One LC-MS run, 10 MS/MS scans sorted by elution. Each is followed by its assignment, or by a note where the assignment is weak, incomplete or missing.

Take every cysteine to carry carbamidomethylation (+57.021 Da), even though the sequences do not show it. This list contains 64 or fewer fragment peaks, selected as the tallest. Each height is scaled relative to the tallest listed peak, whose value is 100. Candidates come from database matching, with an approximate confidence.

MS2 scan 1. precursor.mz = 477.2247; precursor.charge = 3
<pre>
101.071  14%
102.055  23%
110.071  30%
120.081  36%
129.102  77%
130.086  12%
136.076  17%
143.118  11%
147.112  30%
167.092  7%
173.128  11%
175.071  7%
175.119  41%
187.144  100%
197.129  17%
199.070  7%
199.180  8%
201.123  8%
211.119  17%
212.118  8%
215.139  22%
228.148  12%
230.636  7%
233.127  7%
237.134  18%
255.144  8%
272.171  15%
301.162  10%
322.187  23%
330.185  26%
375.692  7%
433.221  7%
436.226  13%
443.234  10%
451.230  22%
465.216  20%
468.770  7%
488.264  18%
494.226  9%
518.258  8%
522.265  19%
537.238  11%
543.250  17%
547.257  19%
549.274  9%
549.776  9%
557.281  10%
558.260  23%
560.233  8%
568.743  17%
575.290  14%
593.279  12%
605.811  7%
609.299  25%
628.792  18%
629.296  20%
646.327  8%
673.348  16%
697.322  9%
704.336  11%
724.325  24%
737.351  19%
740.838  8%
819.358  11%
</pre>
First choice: ARPYSEDSAEFR isolated at M+2 (prob. 0.99)
Peak assignments:
<pre>
101.071  14% = ?
102.055  23% = immonium E
110.071  30% = ?
120.081  36% = immonium F
129.102  77% = ?
130.086  12% = ?
136.076  17% = immonium Y
143.118  11% = ?
147.112  30% = ?
167.092  7% = ?
173.128  11% = ?
175.071  7% = ?
175.119  41% = y(1)
187.144  100% = ?
197.129  17% = ?
199.070  7% = ?
199.180  8% = ?
201.123  8% = ?
211.119  17% = b(2)-NH3
212.118  8% = ?
215.139  22% = ?
228.148  12% = b(2)
230.636  7% = ?
233.127  7% = ?
237.134  18% = ?
255.144  8% = ?
272.171  15% = ?
301.162  10% = ?
322.187  23% = y(2)
330.185  26% = ?
375.692  7% = ?
433.221  7% = y(3)-H2O
436.226  13% = ?
443.234  10% = ?
451.230  22% = y(3)
465.216  20% = ?
468.770  7% = ?
488.264  18% = b(4)
494.226  9% = ?
518.258  8% = ?
522.265  19% = y(4)
537.238  11% = ?
543.250  17% = ?
547.257  19% = ?
549.274  9% = ?
549.776  9% = ?
557.281  10% = b(5)-H2O
558.260  23% = b(5)-NH3
560.233  8% = ?
568.743  17% = ?
575.290  14% = b(5)
593.279  12% = ?
605.811  7% = ?
609.299  25% = y(5)
628.792  18% = ?
629.296  20% = ?
646.327  8% = ?
673.348  16% = ?
697.322  9% = ?
704.336  11% = b(6)
724.325  24% = y(6)
737.351  19% = ?
740.838  8% = ?
819.358  11% = b(7)
</pre>

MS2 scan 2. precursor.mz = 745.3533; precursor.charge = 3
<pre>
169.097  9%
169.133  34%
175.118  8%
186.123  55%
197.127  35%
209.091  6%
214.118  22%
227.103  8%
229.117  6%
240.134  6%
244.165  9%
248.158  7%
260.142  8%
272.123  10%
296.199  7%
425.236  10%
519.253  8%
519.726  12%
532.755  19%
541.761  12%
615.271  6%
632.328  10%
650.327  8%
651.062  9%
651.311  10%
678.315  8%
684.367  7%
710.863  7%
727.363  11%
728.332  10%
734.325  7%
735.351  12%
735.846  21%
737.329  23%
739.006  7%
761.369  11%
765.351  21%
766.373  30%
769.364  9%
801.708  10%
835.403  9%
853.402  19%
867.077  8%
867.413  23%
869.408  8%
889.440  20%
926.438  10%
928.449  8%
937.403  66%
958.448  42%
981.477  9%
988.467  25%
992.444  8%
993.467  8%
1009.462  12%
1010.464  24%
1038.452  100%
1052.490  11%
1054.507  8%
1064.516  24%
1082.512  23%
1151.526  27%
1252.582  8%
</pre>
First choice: NVSTHNISQTLTGDDNTCKK isolated at M+1 (prob. 0.90)
Peak assignments:
<pre>
169.097  9% = ?
169.133  34% = ?
175.118  8% = ?
186.123  55% = a(2)
197.127  35% = ?
209.091  6% = ?
214.118  22% = b(2)
227.103  8% = ?
229.117  6% = ?
240.134  6% = ?
244.165  9% = ?
248.158  7% = ?
260.142  8% = ?
272.123  10% = ?
296.199  7% = ?
425.236  10% = ?
519.253  8% = y(4)-NH3
519.726  12% = y(9)(2+)
532.755  19% = b(10)-H2O(2+)
541.761  12% = b(10)(2+)
615.271  6% = ?
632.328  10% = y(5)-H2O
650.327  8% = y(5)
651.062  9% = ?
651.311  10% = ?
678.315  8% = ?
684.367  7% = ?
710.863  7% = ?
727.363  11% = ?
728.332  10% = ?
734.325  7% = y(13)(2+)
735.351  12% = ?
735.846  21% = ?
737.329  23% = ?
739.006  7% = parent-H2O(3+)
761.369  11% = ?
765.351  21% = y(6)
766.373  30% = b(7)
769.364  9% = ?
801.708  10% = ?
835.403  9% = b(8)-H2O
853.402  19% = b(8)
867.077  8% = ?
867.413  23% = ?
869.408  8% = ?
889.440  20% = ?
926.438  10% = ?
928.449  8% = ?
937.403  66% = y(8)
958.448  42% = y(17)-NH3(2+)
981.477  9% = b(9)
988.467  25% = ?
992.444  8% = ?
993.467  8% = ?
1009.462  12% = ?
1010.464  24% = y(18)(2+)
1038.452  100% = y(9)
1052.490  11% = ?
1054.507  8% = ?
1064.516  24% = b(10)-H2O
1082.512  23% = b(10)
1151.526  27% = y(10)
1252.582  8% = y(11)
</pre>

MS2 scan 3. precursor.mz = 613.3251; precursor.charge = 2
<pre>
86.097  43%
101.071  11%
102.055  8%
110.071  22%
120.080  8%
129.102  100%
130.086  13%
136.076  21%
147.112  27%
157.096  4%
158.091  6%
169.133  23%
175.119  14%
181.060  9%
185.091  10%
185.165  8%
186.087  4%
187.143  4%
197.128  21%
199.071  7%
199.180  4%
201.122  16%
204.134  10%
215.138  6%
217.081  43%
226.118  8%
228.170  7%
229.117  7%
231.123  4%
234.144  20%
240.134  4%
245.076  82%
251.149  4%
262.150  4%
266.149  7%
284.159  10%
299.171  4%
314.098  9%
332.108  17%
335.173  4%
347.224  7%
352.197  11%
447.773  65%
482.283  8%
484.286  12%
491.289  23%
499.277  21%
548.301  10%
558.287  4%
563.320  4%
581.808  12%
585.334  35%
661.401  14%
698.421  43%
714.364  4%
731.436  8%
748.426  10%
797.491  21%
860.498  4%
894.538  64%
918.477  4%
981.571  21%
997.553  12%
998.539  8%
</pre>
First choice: DESPVITHISK (prob. 0.99)
Peak assignments:
<pre>
86.097  43% = immonium L/I
101.071  11% = ?
102.055  8% = immonium E
110.071  22% = immonium H
120.080  8% = ?
129.102  100% = y(1)-H2O
130.086  13% = y(1)-NH3
136.076  21% = ?
147.112  27% = y(1)
157.096  4% = internal-SP-CO
158.091  6% = ?
169.133  23% = internal-PV-CO
175.119  14% = ?
181.060  9% = ?
185.091  10% = internal-SP
185.165  8% = ?
186.087  4% = ?
187.143  4% = internal-IT-CO
197.128  21% = internal-PV
199.071  7% = ?
199.180  4% = ?
201.122  16% = internal-IS
204.134  10% = ?
215.138  6% = internal-IT
217.081  43% = a(2)
226.118  8% = ?
228.170  7% = ?
229.117  7% = ?
231.123  4% = ?
234.144  20% = y(2)
240.134  4% = ?
245.076  82% = b(2)
251.149  4% = internal-HI
262.150  4% = ?
266.149  7% = internal-SPV-H2O
284.159  10% = internal-SPV
299.171  4% = ?
314.098  9% = b(3)-H2O
332.108  17% = b(3)
335.173  4% = ?
347.224  7% = y(3)
352.197  11% = internal-ITH
447.773  65% = y(8)(2+)
482.283  8% = y(9)-H2O(2+)
484.286  12% = y(4)
491.289  23% = y(9)(2+)
499.277  21% = ?
548.301  10% = ?
558.287  4% = ?
563.320  4% = ?
581.808  12% = ?
585.334  35% = y(5)
661.401  14% = internal-PVITHI
698.421  43% = y(6)
714.364  4% = ?
731.436  8% = ?
748.426  10% = ?
797.491  21% = y(7)
860.498  4% = ?
894.538  64% = y(8)
918.477  4% = ?
981.571  21% = y(9)
997.553  12% = ?
998.539  8% = ?
</pre>

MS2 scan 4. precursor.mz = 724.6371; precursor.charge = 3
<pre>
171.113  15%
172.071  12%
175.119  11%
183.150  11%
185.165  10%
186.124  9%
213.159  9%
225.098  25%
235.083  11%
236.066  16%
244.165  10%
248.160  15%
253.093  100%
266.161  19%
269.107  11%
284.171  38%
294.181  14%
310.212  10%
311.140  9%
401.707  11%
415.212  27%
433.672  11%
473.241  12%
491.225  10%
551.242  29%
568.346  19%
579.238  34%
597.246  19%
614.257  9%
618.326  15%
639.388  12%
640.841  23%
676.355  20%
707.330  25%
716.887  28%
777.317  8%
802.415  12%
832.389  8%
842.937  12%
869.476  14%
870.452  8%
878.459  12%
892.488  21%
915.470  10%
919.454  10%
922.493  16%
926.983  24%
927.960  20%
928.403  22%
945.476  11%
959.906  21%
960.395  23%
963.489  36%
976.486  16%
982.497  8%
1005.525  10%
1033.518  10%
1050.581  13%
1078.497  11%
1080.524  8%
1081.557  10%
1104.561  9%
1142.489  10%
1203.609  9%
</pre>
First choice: DHPESYHYYM[Oxidation]YNNFFK isolated at M+1 (prob. 0.70)
Peak assignments:
<pre>
171.113  15% = ?
172.071  12% = ?
175.119  11% = ?
183.150  11% = ?
185.165  10% = ?
186.124  9% = ?
213.159  9% = ?
225.098  25% = a(2)
235.083  11% = b(2)-H2O
236.066  16% = ?
244.165  10% = ?
248.160  15% = ?
253.093  100% = b(2)
266.161  19% = ?
269.107  11% = ?
284.171  38% = ?
294.181  14% = y(2)
310.212  10% = ?
311.140  9% = ?
401.707  11% = ?
415.212  27% = ?
433.672  11% = b(7)(2+)
473.241  12% = ?
491.225  10% = ?
551.242  29% = ?
568.346  19% = ?
579.238  34% = ?
597.246  19% = ?
614.257  9% = ?
618.326  15% = ?
639.388  12% = ?
640.841  23% = ?
676.355  20% = ?
707.330  25% = ?
716.887  28% = ?
777.317  8% = ?
802.415  12% = ?
832.389  8% = y(6)
842.937  12% = ?
869.476  14% = ?
870.452  8% = ?
878.459  12% = ?
892.488  21% = ?
915.470  10% = ?
919.454  10% = ?
922.493  16% = ?
926.983  24% = ?
927.960  20% = ?
928.403  22% = ?
945.476  11% = ?
959.906  21% = y(14)(2+)
960.395  23% = ?
963.489  36% = ?
976.486  16% = ?
982.497  8% = ?
1005.525  10% = ?
1033.518  10% = ?
1050.581  13% = ?
1078.497  11% = y(8)-CH4SO
1080.524  8% = ?
1081.557  10% = ?
1104.561  9% = ?
1142.489  10% = y(8)
1203.609  9% = ?
</pre>

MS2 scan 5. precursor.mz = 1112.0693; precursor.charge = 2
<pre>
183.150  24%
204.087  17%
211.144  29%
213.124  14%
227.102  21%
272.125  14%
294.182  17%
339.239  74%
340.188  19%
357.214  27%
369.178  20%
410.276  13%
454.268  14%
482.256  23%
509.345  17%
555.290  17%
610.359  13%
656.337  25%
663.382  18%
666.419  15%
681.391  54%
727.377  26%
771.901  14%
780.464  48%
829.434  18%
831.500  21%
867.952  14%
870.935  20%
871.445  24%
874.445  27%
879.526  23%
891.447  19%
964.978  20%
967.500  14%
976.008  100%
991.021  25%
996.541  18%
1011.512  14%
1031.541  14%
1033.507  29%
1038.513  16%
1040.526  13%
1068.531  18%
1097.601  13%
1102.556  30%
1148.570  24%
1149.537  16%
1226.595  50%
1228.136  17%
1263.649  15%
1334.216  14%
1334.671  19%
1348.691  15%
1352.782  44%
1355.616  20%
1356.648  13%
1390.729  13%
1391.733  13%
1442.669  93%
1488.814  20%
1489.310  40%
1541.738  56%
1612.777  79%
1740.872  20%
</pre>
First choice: AAEPLKAVSEGTGHFATNFFK isolated at M+1 (prob. 0.99)
Peak assignments:
<pre>
183.150  24% = internal-PL-CO
204.087  17% = ?
211.144  29% = internal-PL
213.124  14% = ?
227.102  21% = internal-EP
272.125  14% = b(3)
294.182  17% = y(2)
339.239  74% = internal-PLK
340.188  19% = internal-EPL
357.214  27% = ?
369.178  20% = b(4)
410.276  13% = internal-PLKA
454.268  14% = a(5)
482.256  23% = b(5)
509.345  17% = internal-PLKAV
555.290  17% = y(4)
610.359  13% = b(6)
656.337  25% = y(5)
663.382  18% = b(7)-H2O
666.419  15% = ?
681.391  54% = b(7)
727.377  26% = y(6)
771.901  14% = ?
780.464  48% = b(8)
829.434  18% = ?
831.500  21% = ?
867.952  14% = ?
870.935  20% = y(16)(2+)
871.445  24% = ?
874.445  27% = y(7)
879.526  23% = ?
891.447  19% = b(18)(2+)
964.978  20% = b(19)(2+)
967.500  14% = y(18)-NH3(2+)
976.008  100% = y(18)(2+)
991.021  25% = ?
996.541  18% = b(10)
1011.512  14% = y(8)
1031.541  14% = y(19)-H2O(2+)
1033.507  29% = ?
1038.513  16% = b(20)(2+)
1040.526  13% = y(19)(2+)
1068.531  18% = y(9)
1097.601  13% = ?
1102.556  30% = parent-H2O(2+)
1148.570  24% = ?
1149.537  16% = ?
1226.595  50% = y(11)
1228.136  17% = ?
1263.649  15% = ?
1334.216  14% = ?
1334.671  19% = ?
1348.691  15% = b(14)
1352.782  44% = ?
1355.616  20% = y(12)
1356.648  13% = ?
1390.729  13% = ?
1391.733  13% = ?
1442.669  93% = y(13)
1488.814  20% = ?
1489.310  40% = ?
1541.738  56% = y(14)
1612.777  79% = y(15)
1740.872  20% = y(16)
</pre>

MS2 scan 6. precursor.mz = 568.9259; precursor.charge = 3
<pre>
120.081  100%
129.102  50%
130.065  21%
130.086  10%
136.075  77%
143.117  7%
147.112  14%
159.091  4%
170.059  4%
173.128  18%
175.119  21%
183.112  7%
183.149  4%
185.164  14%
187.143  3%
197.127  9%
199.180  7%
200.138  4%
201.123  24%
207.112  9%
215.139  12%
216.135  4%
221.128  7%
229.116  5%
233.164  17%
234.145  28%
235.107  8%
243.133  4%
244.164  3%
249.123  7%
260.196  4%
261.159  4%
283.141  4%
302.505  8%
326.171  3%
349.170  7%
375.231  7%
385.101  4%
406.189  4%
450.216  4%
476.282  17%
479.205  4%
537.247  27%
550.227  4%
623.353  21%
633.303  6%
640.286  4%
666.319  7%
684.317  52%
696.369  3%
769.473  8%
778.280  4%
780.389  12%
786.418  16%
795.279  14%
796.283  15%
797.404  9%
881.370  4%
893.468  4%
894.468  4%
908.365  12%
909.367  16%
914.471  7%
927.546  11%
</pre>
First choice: ISQAVDAGIIFSTDSK, carrying an iron(III) ion in place of three protons (+52.911 Da) at an undetermined site (prob. 0.90)
Peak assignments:
<pre>
120.081  100% = immonium F
129.102  50% = y(1)-H2O
130.065  21% = ?
130.086  10% = y(1)-NH3
136.075  77% = ?
143.117  7% = ?
147.112  14% = y(1)
159.091  4% = ?
170.059  4% = ?
173.128  18% = a(2)
175.119  21% = ?
183.112  7% = b(2)-H2O
183.149  4% = ?
185.164  14% = ?
187.143  3% = ?
197.127  9% = ?
199.180  7% = ?
200.138  4% = ?
201.123  24% = b(2)
207.112  9% = internal-FS-CO
215.139  12% = ?
216.135  4% = y(2)-H2O
221.128  7% = ?
229.116  5% = ?
233.164  17% = internal-IF-CO
234.145  28% = y(2)
235.107  8% = internal-FS
243.133  4% = ?
244.164  3% = ?
249.123  7% = ?
260.196  4% = ?
261.159  4% = internal-IF
283.141  4% = ?
302.505  8% = ?
326.171  3% = ?
349.170  7% = y(3)
375.231  7% = ?
385.101  4% = ?
406.189  4% = ?
450.216  4% = y(4)
476.282  17% = ?
479.205  4% = ?
537.247  27% = y(5)
550.227  4% = ?
623.353  21% = ?
633.303  6% = ?
640.286  4% = ?
666.319  7% = ?
684.317  52% = y(6)
696.369  3% = ?
769.473  8% = ?
778.280  4% = ?
780.389  12% = ?
786.418  16% = ?
795.279  14% = b(8)
796.283  15% = ?
797.404  9% = y(7)
881.370  4% = ?
893.468  4% = ?
894.468  4% = ?
908.365  12% = b(9)
909.367  16% = ?
914.471  7% = ?
927.546  11% = ?
</pre>

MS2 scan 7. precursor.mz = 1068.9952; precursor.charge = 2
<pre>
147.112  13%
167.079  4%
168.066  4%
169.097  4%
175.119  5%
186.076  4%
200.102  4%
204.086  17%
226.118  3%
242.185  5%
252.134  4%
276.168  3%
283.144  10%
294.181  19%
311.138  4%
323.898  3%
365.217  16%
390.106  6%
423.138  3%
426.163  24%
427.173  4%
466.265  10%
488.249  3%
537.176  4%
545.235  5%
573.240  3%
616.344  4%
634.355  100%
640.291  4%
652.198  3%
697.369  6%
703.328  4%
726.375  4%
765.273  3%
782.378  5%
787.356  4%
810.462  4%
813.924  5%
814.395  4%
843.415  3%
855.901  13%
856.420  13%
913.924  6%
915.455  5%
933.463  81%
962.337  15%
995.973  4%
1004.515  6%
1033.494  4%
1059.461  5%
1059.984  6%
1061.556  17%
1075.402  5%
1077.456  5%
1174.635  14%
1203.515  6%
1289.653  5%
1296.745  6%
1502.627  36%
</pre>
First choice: FYDFCNDLKPSDPATAFK isolated at M+1 (prob. 0.99)
Peak assignments:
<pre>
147.112  13% = y(1)
167.079  4% = ?
168.066  4% = ?
169.097  4% = internal-PA
175.119  5% = ?
186.076  4% = ?
200.102  4% = ?
204.086  17% = ?
226.118  3% = ?
242.185  5% = internal-LK
252.134  4% = ?
276.168  3% = y(2)-H2O
283.144  10% = a(2)
294.181  19% = y(2)
311.138  4% = b(2)
323.898  3% = ?
365.217  16% = y(3)
390.106  6% = internal-CND
423.138  3% = ?
426.163  24% = b(3)
427.173  4% = ?
466.265  10% = y(4)
488.249  3% = internal-PATAF
537.176  4% = internal-DFCN
545.235  5% = a(4)
573.240  3% = b(4)
616.344  4% = y(6)-H2O
634.355  100% = y(6)
640.291  4% = ?
652.198  3% = ?
697.369  6% = ?
703.328  4% = ?
726.375  4% = ?
765.273  3% = ?
782.378  5% = y(14)(2+)
787.356  4% = ?
810.462  4% = ?
813.924  5% = ?
814.395  4% = ?
843.415  3% = ?
855.901  13% = y(15)(2+)
856.420  13% = ?
913.924  6% = ?
915.455  5% = y(9)-H2O
933.463  81% = y(9)
962.337  15% = b(7)
995.973  4% = ?
1004.515  6% = ?
1033.494  4% = ?
1059.461  5% = ?
1059.984  6% = parent-NH3(2+)
1061.556  17% = y(10)
1075.402  5% = b(8)
1077.456  5% = ?
1174.635  14% = y(11)
1203.515  6% = b(9)
1289.653  5% = y(12)
1296.745  6% = ?
1502.627  36% = b(12)
</pre>

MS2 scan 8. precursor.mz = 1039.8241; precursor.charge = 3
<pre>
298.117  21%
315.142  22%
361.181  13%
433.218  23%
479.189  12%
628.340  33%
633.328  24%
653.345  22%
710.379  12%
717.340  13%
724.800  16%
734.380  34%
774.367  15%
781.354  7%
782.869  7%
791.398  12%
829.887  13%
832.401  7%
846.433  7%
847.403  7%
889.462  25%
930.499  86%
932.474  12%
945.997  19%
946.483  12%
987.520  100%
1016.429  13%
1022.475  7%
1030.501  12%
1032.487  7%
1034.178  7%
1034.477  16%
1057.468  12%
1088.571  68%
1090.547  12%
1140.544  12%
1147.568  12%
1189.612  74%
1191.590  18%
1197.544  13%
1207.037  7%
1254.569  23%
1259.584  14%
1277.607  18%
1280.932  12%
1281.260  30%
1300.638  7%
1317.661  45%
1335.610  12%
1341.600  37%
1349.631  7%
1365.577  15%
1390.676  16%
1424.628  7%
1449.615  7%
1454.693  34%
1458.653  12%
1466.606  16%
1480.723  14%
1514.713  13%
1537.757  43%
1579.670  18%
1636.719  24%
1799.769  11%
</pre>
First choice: MPHMPTTGYYDATLGYQTTGPVTSLGNSR isolated at M+1 (prob. 0.90)
Peak assignments:
<pre>
298.117  21% = ?
315.142  22% = ?
361.181  13% = ?
433.218  23% = y(4)
479.189  12% = b(4)-H2O
628.340  33% = ?
633.328  24% = y(6)
653.345  22% = ?
710.379  12% = ?
717.340  13% = y(7)-NH3
724.800  16% = b(13)-H2O(2+)
734.380  34% = y(7)
774.367  15% = ?
781.354  7% = b(14)-H2O(2+)
782.869  7% = ?
791.398  12% = ?
829.887  13% = ?
832.401  7% = ?
846.433  7% = ?
847.403  7% = ?
889.462  25% = ?
930.499  86% = y(9)
932.474  12% = ?
945.997  19% = ?
946.483  12% = ?
987.520  100% = y(10)
1016.429  13% = b(9)
1022.475  7% = ?
1030.501  12% = ?
1032.487  7% = ?
1034.178  7% = ?
1034.477  16% = ?
1057.468  12% = ?
1088.571  68% = y(11)
1090.547  12% = ?
1140.544  12% = ?
1147.568  12% = ?
1189.612  74% = y(12)
1191.590  18% = ?
1197.544  13% = ?
1207.037  7% = ?
1254.569  23% = ?
1259.584  14% = ?
1277.607  18% = ?
1280.932  12% = ?
1281.260  30% = ?
1300.638  7% = y(13)-NH3
1317.661  45% = y(13)
1335.610  12% = ?
1341.600  37% = ?
1349.631  7% = ?
1365.577  15% = b(12)
1390.676  16% = ?
1424.628  7% = ?
1449.615  7% = ?
1454.693  34% = ?
1458.653  12% = ?
1466.606  16% = b(13)
1480.723  14% = y(14)
1514.713  13% = ?
1537.757  43% = y(15)
1579.670  18% = b(14)
1636.719  24% = b(15)
1799.769  11% = b(16)
</pre>

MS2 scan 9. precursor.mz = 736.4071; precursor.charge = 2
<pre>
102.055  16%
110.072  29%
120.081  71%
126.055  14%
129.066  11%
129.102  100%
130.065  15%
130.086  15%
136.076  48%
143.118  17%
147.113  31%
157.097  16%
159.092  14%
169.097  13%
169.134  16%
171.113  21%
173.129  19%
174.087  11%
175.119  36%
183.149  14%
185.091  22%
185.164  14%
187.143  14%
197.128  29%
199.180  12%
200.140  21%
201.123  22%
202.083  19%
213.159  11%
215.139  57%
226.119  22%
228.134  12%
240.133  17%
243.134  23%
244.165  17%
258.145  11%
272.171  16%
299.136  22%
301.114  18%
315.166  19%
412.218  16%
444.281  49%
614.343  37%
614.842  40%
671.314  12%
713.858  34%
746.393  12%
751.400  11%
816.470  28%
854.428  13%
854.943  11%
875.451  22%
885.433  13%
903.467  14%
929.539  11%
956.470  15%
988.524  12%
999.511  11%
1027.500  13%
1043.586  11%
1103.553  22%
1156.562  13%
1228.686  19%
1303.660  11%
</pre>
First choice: EIPSNICVLPSLK isolated at M+2 (prob. 0.99)
Peak assignments:
<pre>
102.055  16% = a(1)
110.072  29% = ?
120.081  71% = ?
126.055  14% = ?
129.066  11% = ?
129.102  100% = y(1)-H2O
130.065  15% = ?
130.086  15% = y(1)-NH3
136.076  48% = ?
143.118  17% = ?
147.113  31% = y(1)
157.097  16% = ?
159.092  14% = ?
169.097  13% = ?
169.134  16% = ?
171.113  21% = ?
173.129  19% = ?
174.087  11% = ?
175.119  36% = ?
183.149  14% = ?
185.091  22% = ?
185.164  14% = ?
187.143  14% = ?
197.128  29% = ?
199.180  12% = ?
200.140  21% = ?
201.123  22% = ?
202.083  19% = ?
213.159  11% = ?
215.139  57% = a(2)
226.119  22% = ?
228.134  12% = ?
240.133  17% = ?
243.134  23% = b(2)
244.165  17% = ?
258.145  11% = ?
272.171  16% = ?
299.136  22% = internal-PSN
301.114  18% = ?
315.166  19% = internal-SNI
412.218  16% = internal-IPSN
444.281  49% = y(4)
614.343  37% = y(11)(2+)
614.842  40% = y(11)(2+) iso1
671.314  12% = internal-PSNICV
713.858  34% = ?
746.393  12% = ?
751.400  11% = ?
816.470  28% = y(7)
854.428  13% = ?
854.943  11% = ?
875.451  22% = ?
885.433  13% = ?
903.467  14% = ?
929.539  11% = y(8)
956.470  15% = ?
988.524  12% = ?
999.511  11% = ?
1027.500  13% = ?
1043.586  11% = y(9)
1103.553  22% = ?
1156.562  13% = ?
1228.686  19% = ?
1303.660  11% = ?
</pre>

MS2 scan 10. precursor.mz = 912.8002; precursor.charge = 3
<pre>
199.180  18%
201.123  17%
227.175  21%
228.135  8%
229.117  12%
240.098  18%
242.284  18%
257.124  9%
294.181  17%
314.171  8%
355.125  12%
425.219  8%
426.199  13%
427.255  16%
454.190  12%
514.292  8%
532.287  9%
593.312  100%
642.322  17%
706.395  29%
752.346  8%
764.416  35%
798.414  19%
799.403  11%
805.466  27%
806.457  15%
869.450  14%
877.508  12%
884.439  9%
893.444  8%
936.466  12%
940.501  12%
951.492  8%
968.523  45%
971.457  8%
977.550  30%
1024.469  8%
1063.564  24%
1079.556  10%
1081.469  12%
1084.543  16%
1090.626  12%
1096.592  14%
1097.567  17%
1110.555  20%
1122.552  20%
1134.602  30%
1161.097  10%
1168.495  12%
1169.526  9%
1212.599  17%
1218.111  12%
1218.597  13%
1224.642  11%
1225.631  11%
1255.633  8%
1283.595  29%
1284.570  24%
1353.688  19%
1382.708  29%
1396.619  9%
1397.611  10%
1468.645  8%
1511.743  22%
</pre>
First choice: DIWPSRSEIQAVEQQYVIPAMFK isolated at M+1 (prob. 0.99)
Peak assignments:
<pre>
199.180  18% = ?
201.123  17% = a(2)
227.175  21% = ?
228.135  8% = ?
229.117  12% = b(2)
240.098  18% = ?
242.284  18% = ?
257.124  9% = internal-QQ
294.181  17% = y(2)
314.171  8% = ?
355.125  12% = ?
425.219  8% = y(3)
426.199  13% = ?
427.255  16% = ?
454.190  12% = ?
514.292  8% = ?
532.287  9% = ?
593.312  100% = y(5)
642.322  17% = b(11)(2+)
706.395  29% = y(6)
752.346  8% = ?
764.416  35% = ?
798.414  19% = ?
799.403  11% = ?
805.466  27% = y(7)
806.457  15% = ?
869.450  14% = ?
877.508  12% = ?
884.439  9% = b(15)(2+)
893.444  8% = ?
936.466  12% = ?
940.501  12% = ?
951.492  8% = y(8)-NH3
968.523  45% = y(8)
971.457  8% = b(8)
977.550  30% = ?
1024.469  8% = ?
1063.564  24% = ?
1079.556  10% = y(9)-NH3
1081.469  12% = ?
1084.543  16% = b(9)
1090.626  12% = ?
1096.592  14% = y(9)
1097.567  17% = ?
1110.555  20% = ?
1122.552  20% = ?
1134.602  30% = ?
1161.097  10% = y(20)(2+)
1168.495  12% = ?
1169.526  9% = ?
1212.599  17% = b(10)
1218.111  12% = ?
1218.597  13% = ?
1224.642  11% = y(10)
1225.631  11% = ?
1255.633  8% = ?
1283.595  29% = ?
1284.570  24% = ?
1353.688  19% = y(11)
1382.708  29% = b(12)
1396.619  9% = ?
1397.611  10% = ?
1468.645  8% = ?
1511.743  22% = b(13)
</pre>

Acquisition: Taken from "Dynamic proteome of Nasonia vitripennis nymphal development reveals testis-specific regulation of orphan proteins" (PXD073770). Source species: Nasonia vitripennis. Protease: trypsin. Acquired on Q Exactive HF.